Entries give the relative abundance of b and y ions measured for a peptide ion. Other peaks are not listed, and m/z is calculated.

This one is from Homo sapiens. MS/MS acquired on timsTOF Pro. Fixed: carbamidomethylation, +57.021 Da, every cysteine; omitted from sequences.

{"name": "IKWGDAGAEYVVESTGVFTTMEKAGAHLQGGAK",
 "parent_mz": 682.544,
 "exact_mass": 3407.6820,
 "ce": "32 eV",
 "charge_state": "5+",
 "mz_array": [332.19,519.30,546.26,573.34,583.82,649.34,699.86,728.37,750.39,799.41,823.92,838.45,873.45,909.49,928.45,952.49,996.00,1037.59,1060.53,1091.52,1110.06,1190.58,1297.67],
 "intensity_array": [67,90,47,48,71,82,94,47,47,26,100,38,88,30,57,51,96,40,51,49,30,43,40],
 "ion": ["y4","y11(2+)","b10(2+)","y6","y12(2+)","y13(2+)","y14(2+)","b7","y15(2+)","b8","y16(2+)","y9","y17(2+)","y10","b9","y19(2+)","y20(2+)","y11","y21(2+)","b10","y22(2+)","b11","y13"]}

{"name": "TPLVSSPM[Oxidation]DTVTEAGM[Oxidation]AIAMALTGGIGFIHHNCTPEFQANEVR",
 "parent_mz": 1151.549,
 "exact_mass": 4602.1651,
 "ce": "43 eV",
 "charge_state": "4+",
 "mz_array": [312.19,411.26,585.32,588.31,1028.48,1142.04,1144.56,1350.14],
 "intensity_array": [45,100,39,33,49,55,48,40],
 "ion": ["b3","b4","b6","y5","y17(2+)","y20(2+)","b11","y24(2+)"]}

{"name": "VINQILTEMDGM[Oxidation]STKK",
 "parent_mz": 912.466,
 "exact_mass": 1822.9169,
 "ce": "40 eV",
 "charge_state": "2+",
 "mz_array": [455.26,463.29,568.35,681.43,782.37,782.48,911.52,913.41,1143.50,1256.59],
 "intensity_array": [53,39,76,40,100,85,65,35,35,30],
 "ion": ["b4","y4","b5","b6","y7","b7","b8","y8","y10","y11"]}

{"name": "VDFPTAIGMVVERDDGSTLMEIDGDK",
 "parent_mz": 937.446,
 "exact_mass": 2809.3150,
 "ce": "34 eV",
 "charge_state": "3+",
 "mz_array": [362.17,434.19,459.22,547.27,631.31,744.39,801.41,807.36,840.87,890.41,932.45,1002.49,1005.46,1033.97,1090.51,1130.59,1165.54,1225.08,1332.61,1356.13],
 "intensity_array": [60,17,46,35,69,62,35,70,13,86,67,53,58,33,46,31,24,100,35,37],
 "ion": ["b3","y4","b4","y5","b6","b7","b8","y7","y15(2+)","y16(2+)","b9","b19(2+)","y18(2+)","y19(2+)","y20(2+)","b11","y11","y23(2+)","b25(2+)","y25(2+)"]}

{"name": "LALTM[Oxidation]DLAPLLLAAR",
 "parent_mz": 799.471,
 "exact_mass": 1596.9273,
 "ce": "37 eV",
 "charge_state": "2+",
 "mz_array": [246.16,298.21,317.19,399.26,430.28,543.36,546.30,661.32,753.50,774.41,824.54,845.44,937.62,1052.65,1168.66,1199.68,1300.73],
 "intensity_array": [24,22,65,26,21,20,11,37,100,23,23,40,26,3,15,25,28],
 "ion": ["y2","b3","y3","b4","y4","y5","b5","b6","y7","b7","y8","b8","y9","y10","b11","y11","y12"]}

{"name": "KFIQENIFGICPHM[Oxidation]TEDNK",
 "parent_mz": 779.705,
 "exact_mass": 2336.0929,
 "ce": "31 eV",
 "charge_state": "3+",
 "mz_array": [261.16,376.18,445.69,494.21,539.29,574.23,595.83,646.36,659.28,675.85,753.31,792.90,974.93,987.42,1020.55,1031.47,1038.98,1077.57,1190.66,1317.56],
 "intensity_array": [54,78,60,100,89,32,64,48,75,88,58,17,71,20,54,52,81,68,75,6],
 "ion": ["y2","y3","y7(2+)","y8(2+)","b9(2+)","y9(2+)","b10(2+)","b5","y11(2+)","b11(2+)","y6","b13(2+)","y16(2+)","y8","b8","y17(2+)","b17(2+)","b9","b10","y11"]}

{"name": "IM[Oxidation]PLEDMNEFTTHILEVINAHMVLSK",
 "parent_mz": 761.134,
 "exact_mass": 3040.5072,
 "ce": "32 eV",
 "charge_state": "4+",
 "mz_array": [347.23,393.22,446.30,450.24,577.34,677.38,714.40,715.33,733.92,785.43,802.45,852.98,899.48,1012.56,1041.56,1240.67],
 "intensity_array": [64,75,81,55,35,100,61,65,38,69,77,44,52,33,32,15],
 "ion": ["y3","y7(2+)","y4","y8(2+)","y5","y12(2+)","y6","b6","y13(2+)","y7","y14(2+)","y15(2+)","y8","y9","y18(2+)","y11"]}

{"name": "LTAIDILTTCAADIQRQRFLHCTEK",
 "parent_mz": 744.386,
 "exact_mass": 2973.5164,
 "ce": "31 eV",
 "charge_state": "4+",
 "mz_array": [286.18,399.26,514.29,627.37,687.86],
 "intensity_array": [39,45,28,29,100],
 "ion": ["b3","b4","b5","b6","y10(2+)"]}

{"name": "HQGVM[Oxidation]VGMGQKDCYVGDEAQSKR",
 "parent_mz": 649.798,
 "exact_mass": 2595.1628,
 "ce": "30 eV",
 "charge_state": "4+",
 "mz_array": [266.12,295.17,303.21,390.25,417.21,422.21,445.72,495.25,518.30,569.25,576.79,589.34,668.32,714.31,718.38,722.81,725.34,778.36,804.34,833.41,853.88,890.43,939.90,989.50,1004.42],
 "intensity_array": [49,84,49,67,76,32,53,75,73,31,33,100,72,55,53,57,11,63,47,27,60,66,52,23,32],
 "ion": ["b2","y5(2+)","y2","y3","y7(2+)","b4","y8(2+)","y9(2+)","y4","b5","y10(2+)","y5","b6","y12(2+)","y6","b13(2+)","b7","y13(2+)","b14(2+)","y7","b15(2+)","y8","b17(2+)","y9","b18(2+)"]}

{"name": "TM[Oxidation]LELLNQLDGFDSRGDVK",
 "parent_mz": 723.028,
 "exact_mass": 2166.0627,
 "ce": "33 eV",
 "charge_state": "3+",
 "mz_array": [246.18,249.09,362.17,418.23,490.74,491.22,548.26,604.30,661.36,717.39,725.85,776.39,782.39,838.93,903.46,903.94,923.46,960.00,980.48,1010.99,1033.51,1095.51,1187.60,1208.59,1336.65],
 "intensity_array": [71,62,23,31,79,22,29,49,42,29,100,33,79,45,33,28,43,31,37,16,63,81,34,35,51],
 "ion": ["y2","b2","b3","y4","y9(2+)","b4","y10(2+)","b5","y6","b6","y13(2+)","y7","y14(2+)","y15(2+)","y16(2+)","b16(2+)","y8","y17(2+)","y9","b18(2+)","y18(2+)","y10","b10","y11","y12"]}

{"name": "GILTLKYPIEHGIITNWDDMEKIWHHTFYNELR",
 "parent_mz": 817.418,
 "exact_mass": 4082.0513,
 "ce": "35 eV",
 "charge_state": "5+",
 "mz_array": [284.20,288.20,385.24,498.33,531.29,540.27,608.80,661.88,694.35,701.84,758.38,774.96,789.49,822.43,825.48,841.42,882.51,886.54,886.95,942.47,952.47,975.55,1009.98,1067.49,1079.53,1216.59,1265.73,1268.08],
 "intensity_array": [59,57,100,30,78,32,55,56,27,52,24,35,41,34,48,30,57,15,54,34,62,32,55,46,56,41,6,41],
 "ion": ["b3","y2","b4","b5","y4","y8(2+)","y9(2+)","b12(2+)","y5","y10(2+)","y11(2+)","b14(2+)","b7","y12(2+)","b15(2+)","y6","b16(2+)","b8","y13(2+)","y7","y14(2+)","b17(2+)","y15(2+)","y16(2+)","y8","y9","b11","y19(2+)"]}

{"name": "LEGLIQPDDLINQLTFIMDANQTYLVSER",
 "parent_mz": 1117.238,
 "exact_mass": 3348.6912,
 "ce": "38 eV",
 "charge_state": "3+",
 "mz_array": [391.19,413.24,490.26,526.32,555.28,603.35,654.38,713.84,766.41,866.46,867.46,995.52,1109.56,1207.66],
 "intensity_array": [24,46,48,100,18,14,33,62,12,30,25,14,31,44],
 "ion": ["y3","b4","y4","b5","y9(2+)","y5","b6","y12(2+)","y6","b8","y7","y8","y9","b11"]}

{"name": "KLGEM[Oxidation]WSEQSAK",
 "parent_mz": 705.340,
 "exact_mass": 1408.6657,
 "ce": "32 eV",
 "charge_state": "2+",
 "mz_array": [433.24,649.32,835.39,848.40,977.44,982.43,1105.50,1168.49,1281.58],
 "intensity_array": [82,70,44,18,100,10,85,58,79],
 "ion": ["y4","y6","y7","b7","b8","y8","b9","y10","y11"]}